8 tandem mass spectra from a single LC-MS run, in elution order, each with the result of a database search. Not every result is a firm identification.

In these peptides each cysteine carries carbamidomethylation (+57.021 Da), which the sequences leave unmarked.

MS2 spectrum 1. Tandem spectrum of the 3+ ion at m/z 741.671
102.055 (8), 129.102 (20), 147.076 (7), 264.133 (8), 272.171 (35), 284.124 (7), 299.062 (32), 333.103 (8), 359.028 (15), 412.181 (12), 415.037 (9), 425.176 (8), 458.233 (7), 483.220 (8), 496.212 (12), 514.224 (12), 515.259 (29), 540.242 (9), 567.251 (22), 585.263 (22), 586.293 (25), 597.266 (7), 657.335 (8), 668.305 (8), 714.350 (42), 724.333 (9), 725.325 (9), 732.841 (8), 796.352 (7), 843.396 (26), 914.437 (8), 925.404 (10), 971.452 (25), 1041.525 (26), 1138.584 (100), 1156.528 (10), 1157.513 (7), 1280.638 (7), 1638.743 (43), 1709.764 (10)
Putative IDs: none found
Neutral mass: 2221.991 Da

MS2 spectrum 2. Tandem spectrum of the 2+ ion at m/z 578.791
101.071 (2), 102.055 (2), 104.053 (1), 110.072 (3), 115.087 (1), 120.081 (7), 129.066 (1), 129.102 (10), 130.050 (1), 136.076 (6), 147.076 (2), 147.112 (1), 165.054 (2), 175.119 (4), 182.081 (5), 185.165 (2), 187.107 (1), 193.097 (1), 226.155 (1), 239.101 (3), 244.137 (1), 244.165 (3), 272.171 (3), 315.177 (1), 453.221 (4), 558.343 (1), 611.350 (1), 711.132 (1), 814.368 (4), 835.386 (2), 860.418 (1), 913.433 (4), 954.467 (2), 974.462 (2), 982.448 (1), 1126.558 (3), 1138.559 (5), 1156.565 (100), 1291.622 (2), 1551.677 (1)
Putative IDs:
- SRVGSSSSSFR, favoured
Neutral mass: 1155.567 Da
Assigned peaks:
101.071 2 n/a
102.055 2 n/a
104.053 1 n/a
110.072 3 n/a
115.087 1 n/a
120.081 7 imm F
129.066 1 n/a
129.102 10 n/a
130.050 1 n/a
136.076 6 n/a
147.076 2 n/a
147.112 1 n/a
165.054 2 n/a
175.119 4 y_1+
182.081 5 n/a
185.165 2 n/a
187.107 1 n/a
193.097 1 n/a
226.155 1 n/a
239.101 3 n/a
244.137 1 b_2+
244.165 3 n/a
272.171 3 n/a
315.177 1 n/a
453.221 4 n/a
558.343 1 n/a
611.350 1 n/a
711.132 1 n/a
814.368 4 y_8+
835.386 2 b_9+
860.418 1 n/a
913.433 4 y_9+
954.467 2 n/a
974.462 2 n/a
982.448 1 b_10+
1126.558 3 n/a
1138.559 5 n/a
1156.565 100 prec+
1291.622 2 n/a
1551.677 1 n/a

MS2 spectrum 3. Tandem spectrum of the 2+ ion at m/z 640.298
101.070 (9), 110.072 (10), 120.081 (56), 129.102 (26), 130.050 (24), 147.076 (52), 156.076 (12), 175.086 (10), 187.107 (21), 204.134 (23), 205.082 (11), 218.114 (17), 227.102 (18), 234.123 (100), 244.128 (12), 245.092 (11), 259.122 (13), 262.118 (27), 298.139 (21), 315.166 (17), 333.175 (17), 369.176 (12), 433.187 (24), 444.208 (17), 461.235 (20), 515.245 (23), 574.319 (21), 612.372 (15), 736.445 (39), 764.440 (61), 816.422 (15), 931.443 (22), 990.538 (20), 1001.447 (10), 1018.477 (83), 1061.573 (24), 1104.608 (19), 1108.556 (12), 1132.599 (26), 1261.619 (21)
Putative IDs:
- NFSDNQLQEGK, secure
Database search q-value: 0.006 | Neutral mass: 1278.581 Da
Assigned peaks:
101.070 9 imm Q
110.072 10 n/a
120.081 56 imm F
129.102 26 y_1-H2O+
130.050 24 n/a
147.076 52 n/a
156.076 12 n/a
175.086 10 n/a
187.107 21 y_2-NH3+
204.134 23 y_2+
205.082 11 n/a
218.114 17 n/a
227.102 18 n/a
234.123 100 a_2+
244.128 12 n/a
245.092 11 b_2-NH3+
259.122 13 n/a
262.118 27 b_2+
298.139 21 n/a
315.166 17 y_3-H2O+
333.175 17 y_3+
369.176 12 n/a
433.187 24 n/a
444.208 17 y_4-NH3+
461.235 20 y_4+
515.245 23 n/a
574.319 21 y_5+
612.372 15 n/a
736.445 39 n/a
764.440 61 n/a
816.422 15 y_7+
931.443 22 y_8+
990.538 20 n/a
1001.447 10 y_9-NH3+
1018.477 83 y_9+
1061.573 24 n/a
1104.608 19 n/a
1108.556 12 n/a
1132.599 26 n/a
1261.619 21 n/a

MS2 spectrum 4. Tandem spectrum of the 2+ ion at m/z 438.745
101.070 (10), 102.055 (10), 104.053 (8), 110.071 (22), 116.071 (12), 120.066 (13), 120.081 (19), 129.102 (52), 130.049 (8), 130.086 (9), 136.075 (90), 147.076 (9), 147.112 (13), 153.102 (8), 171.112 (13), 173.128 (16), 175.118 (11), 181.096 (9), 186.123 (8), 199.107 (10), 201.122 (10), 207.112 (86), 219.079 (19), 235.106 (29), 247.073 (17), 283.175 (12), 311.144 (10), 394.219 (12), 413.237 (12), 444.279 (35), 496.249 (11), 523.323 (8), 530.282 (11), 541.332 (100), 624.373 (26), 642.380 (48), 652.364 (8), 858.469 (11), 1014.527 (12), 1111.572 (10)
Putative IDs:
- AYTPPSLK, probable
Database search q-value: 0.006 | Neutral mass: 875.475 Da
Assigned peaks:
101.070 10 n/a
102.055 10 n/a
104.053 8 n/a
110.071 22 n/a
116.071 12 n/a
120.066 13 n/a
120.081 19 n/a
129.102 52 y_1-H2O+
130.049 8 n/a
130.086 9 y_1-NH3+
136.075 90 imm Y
147.076 9 n/a
147.112 13 y_1+
153.102 8 n/a
171.112 13 int(TP-CO)
173.128 16 int(SL-CO)
175.118 11 n/a
181.096 9 int(TP-H2O)
186.123 8 n/a
199.107 10 int(TP)
201.122 10 int(SL)
207.112 86 a_2+
219.079 19 n/a
235.106 29 b_2+
247.073 17 n/a
283.175 12 n/a
311.144 10 n/a
394.219 12 y_7-H2O++
413.237 12 n/a
444.279 35 y_4+
496.249 11 n/a
523.323 8 y_5-H2O+
530.282 11 n/a
541.332 100 y_5+
624.373 26 y_6-H2O+
642.380 48 y_6+
652.364 8 n/a
858.469 11 n/a
1014.527 12 n/a
1111.572 10 n/a

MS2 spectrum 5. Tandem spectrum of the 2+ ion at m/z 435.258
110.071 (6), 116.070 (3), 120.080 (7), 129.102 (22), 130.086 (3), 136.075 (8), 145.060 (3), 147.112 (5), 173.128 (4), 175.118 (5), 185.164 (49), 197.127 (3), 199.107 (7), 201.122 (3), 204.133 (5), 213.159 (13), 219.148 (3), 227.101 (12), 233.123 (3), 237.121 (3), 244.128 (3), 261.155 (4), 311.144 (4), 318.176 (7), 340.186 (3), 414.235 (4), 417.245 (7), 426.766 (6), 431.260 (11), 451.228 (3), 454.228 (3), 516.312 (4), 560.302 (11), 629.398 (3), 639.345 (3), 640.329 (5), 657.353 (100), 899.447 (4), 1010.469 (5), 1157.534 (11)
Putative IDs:
- VIPELNGK, secure
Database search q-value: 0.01 | Neutral mass: 868.501 Da
Assigned peaks:
110.071 6 n/a
116.070 3 n/a
120.080 7 n/a
129.102 22 y_1-H2O+
130.086 3 y_1-NH3+
136.075 8 n/a
145.060 3 n/a
147.112 5 y_1+
173.128 4 n/a
175.118 5 n/a
185.164 49 a_2+
197.127 3 n/a
199.107 7 int(PE-CO)
201.122 3 n/a
204.133 5 y_2+
213.159 13 b_2+
219.148 3 n/a
227.101 12 int(PE)
233.123 3 n/a
237.121 3 n/a
244.128 3 n/a
261.155 4 n/a
311.144 4 n/a
318.176 7 y_3+
340.186 3 int(IPE)
414.235 4 y_4-NH3+
417.245 7 n/a
426.766 6 n/a
431.260 11 y_4+
451.228 3 n/a
454.228 3 int(PELN)
516.312 4 n/a
560.302 11 y_5+
629.398 3 n/a
639.345 3 y_6-H2O+
640.329 5 y_6-NH3+
657.353 100 y_6+
899.447 4 n/a
1010.469 5 n/a
1157.534 11 n/a

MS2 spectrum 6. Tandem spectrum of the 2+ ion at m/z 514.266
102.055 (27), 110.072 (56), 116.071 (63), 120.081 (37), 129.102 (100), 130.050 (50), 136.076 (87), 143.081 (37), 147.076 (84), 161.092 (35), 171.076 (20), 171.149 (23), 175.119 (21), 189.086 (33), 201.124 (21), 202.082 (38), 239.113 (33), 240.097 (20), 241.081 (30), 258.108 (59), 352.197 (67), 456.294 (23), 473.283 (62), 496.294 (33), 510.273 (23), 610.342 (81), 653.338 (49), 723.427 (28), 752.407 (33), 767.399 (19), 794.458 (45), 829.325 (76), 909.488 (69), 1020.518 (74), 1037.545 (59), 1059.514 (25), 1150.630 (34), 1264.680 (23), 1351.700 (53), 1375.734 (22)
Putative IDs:
- THLPGFVEQ, probable
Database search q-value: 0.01 | Neutral mass: 1026.517 Da
Assigned peaks:
102.055 27 imm E
110.072 56 imm H
116.071 63 n/a
120.081 37 imm F
129.102 100 n/a
130.050 50 y_1-NH3+
136.076 87 n/a
143.081 37 n/a
147.076 84 y_1+
161.092 35 n/a
171.076 20 n/a
171.149 23 n/a
175.119 21 n/a
189.086 33 n/a
201.124 21 n/a
202.082 38 n/a
239.113 33 b_2+
240.097 20 n/a
241.081 30 n/a
258.108 59 y_2-H2O+
352.197 67 b_3+
456.294 23 n/a
473.283 62 n/a
496.294 33 n/a
510.273 23 n/a
610.342 81 n/a
653.338 49 b_6+
723.427 28 n/a
752.407 33 b_7+
767.399 19 n/a
794.458 45 n/a
829.325 76 n/a
909.488 69 n/a
1020.518 74 n/a
1037.545 59 n/a
1059.514 25 n/a
1150.630 34 n/a
1264.680 23 n/a
1351.700 53 n/a
1375.734 22 n/a

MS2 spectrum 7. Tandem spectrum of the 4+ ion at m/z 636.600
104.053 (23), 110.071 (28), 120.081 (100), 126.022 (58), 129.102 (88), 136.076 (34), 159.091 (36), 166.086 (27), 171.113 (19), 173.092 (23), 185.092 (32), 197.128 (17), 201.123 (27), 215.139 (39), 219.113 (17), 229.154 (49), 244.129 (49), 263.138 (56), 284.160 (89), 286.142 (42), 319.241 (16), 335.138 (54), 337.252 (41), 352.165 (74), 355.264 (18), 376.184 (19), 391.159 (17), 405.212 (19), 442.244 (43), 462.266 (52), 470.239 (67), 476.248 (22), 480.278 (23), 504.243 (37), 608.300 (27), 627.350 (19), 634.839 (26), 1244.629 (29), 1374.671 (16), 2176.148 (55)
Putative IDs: unassigned
Neutral mass: 2542.371 Da

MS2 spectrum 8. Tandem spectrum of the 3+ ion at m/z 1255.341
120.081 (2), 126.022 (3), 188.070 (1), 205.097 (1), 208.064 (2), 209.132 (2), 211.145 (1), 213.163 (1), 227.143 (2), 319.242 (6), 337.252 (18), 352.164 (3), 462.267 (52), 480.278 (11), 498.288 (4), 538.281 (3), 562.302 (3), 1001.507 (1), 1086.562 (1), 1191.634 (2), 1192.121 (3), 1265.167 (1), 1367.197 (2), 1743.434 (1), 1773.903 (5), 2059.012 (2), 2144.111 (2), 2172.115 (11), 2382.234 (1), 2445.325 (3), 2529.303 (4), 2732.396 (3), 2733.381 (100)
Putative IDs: no confident match
Neutral mass: 3763.001 Da

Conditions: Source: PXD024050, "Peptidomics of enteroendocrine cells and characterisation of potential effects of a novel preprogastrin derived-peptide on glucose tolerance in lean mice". Source organism: Mus musculus. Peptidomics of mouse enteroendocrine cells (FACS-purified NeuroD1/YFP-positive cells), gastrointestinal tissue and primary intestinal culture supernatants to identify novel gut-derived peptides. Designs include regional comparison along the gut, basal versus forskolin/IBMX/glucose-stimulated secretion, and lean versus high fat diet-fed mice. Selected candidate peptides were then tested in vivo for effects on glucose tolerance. FACS-sorted cells or tissue homogenised in 6 M guanidine HCl, 80% acetonitrile precipitation, HLB µElution SPE, reduction and alkylation; nano-flow LC-MS/MS on Q Exactive Plus, data-dependent acquisition, PEAKS identification. The peptides went into the measurement without being digested by a protease.